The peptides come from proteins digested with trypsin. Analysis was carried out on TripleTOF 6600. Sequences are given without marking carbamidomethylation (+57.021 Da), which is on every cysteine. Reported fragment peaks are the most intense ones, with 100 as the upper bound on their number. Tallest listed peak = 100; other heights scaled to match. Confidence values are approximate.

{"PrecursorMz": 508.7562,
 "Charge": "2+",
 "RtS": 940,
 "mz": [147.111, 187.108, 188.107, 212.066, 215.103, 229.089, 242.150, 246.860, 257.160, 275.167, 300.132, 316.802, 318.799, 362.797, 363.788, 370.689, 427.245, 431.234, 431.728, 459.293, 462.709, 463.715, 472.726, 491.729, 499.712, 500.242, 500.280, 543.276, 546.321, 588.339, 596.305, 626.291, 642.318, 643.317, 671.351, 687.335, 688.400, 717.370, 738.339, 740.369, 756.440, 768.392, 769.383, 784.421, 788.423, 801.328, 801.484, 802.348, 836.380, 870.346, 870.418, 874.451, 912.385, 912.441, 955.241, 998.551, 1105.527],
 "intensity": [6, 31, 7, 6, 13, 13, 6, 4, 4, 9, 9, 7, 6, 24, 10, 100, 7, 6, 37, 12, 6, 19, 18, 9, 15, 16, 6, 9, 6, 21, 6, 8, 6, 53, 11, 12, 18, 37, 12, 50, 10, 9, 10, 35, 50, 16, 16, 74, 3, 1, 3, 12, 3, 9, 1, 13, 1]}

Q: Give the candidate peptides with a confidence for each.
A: NNAEEALQK, probability 0.99

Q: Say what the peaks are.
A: 147.111 (y1) | 212.066 (b2-NH3) | 229.089 (b2) | 257.160 (y2-H2O) | 275.167 (y2) | 300.132 (b3) | 459.293 (y4) | 500.242 (prec-NH3^2+) | 588.339 (y5) | 717.370 (y6) | 788.423 (y7)

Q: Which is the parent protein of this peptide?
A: Polyadenylate-binding protein (CEY00_Acc12027, A0A2R6QY00), residues 337 to 345; number of other genes with the same peptide: 1.